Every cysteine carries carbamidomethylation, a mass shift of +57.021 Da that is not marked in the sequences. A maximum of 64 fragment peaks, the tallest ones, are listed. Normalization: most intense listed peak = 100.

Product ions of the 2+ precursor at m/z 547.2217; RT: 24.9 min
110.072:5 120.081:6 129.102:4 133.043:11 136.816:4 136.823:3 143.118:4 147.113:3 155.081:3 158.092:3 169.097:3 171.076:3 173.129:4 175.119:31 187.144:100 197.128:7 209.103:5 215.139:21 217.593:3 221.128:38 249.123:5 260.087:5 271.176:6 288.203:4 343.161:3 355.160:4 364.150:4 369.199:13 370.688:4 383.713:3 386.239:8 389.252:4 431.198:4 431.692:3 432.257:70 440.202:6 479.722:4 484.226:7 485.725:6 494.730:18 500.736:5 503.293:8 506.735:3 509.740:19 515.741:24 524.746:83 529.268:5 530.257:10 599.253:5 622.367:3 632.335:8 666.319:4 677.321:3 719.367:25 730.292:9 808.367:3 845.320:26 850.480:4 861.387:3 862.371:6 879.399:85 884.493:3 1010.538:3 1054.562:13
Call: TFDMDDGHR
Confidence: high, 99%
Close rivals: none in contention
Modified residues: none
Elemental formula: C44H64N14O17S
Precursor error: -0.6 ppm
Share of listed intensity explained: 19%
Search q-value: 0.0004
From protein: D-xylose 1-dehydrogenase (NADP(+), D-xylono-1,5-lactone-forming) (A0A0F7SK39)
Position in protein: 174-182
Organism: Phaffia rhodozyma
What each peak is: 221.13 a2, 175.12 y1, 845.32 y7, 369.20 y3, 730.29 y6, 484.23 y4, 120.08 F immonium, 599.25 y5, 249.12 b2, 110.07 H immonium, 364.15 b3, 158.09 y1-17
Probably mixed in: TICSENTLR, 2+, precursor 547.27. Ions: 215.14 b2, 288.20 y2, 389.25 y3, 503.29 y4, 632.34 y5, 719.37 y6, 879.40 y7

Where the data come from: Organism(s): Phaffia rhodozyma. Recorded for this sample: strain: CBS 6938; material: cells; time: 12 h culture; extract: K-ε-GG ubiquitin remnant peptide enrichment. The sample was digested using trypsin. Instrument: Q Exactive HF-X, HCD.